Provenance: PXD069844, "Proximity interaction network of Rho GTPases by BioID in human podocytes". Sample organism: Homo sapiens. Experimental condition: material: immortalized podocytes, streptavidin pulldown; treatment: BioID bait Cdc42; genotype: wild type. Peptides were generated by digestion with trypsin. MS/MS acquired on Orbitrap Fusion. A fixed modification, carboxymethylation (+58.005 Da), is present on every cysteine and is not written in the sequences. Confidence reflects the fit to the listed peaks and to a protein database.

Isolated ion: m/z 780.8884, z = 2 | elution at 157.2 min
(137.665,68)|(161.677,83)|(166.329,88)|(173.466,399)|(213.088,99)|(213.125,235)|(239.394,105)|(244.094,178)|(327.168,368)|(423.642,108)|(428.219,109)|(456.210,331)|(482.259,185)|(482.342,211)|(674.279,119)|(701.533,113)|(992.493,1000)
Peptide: (+27.99)-LANELPDWFQTAK (40%) / another sequence or form (60%)
Measured neutral mass: 1559.762 Da
Fragment annotation:
ion	m/z
y8	992.493
b2	213.125
b3	327.168
b4	456.210
int. PD	213.088
int. NE	244.094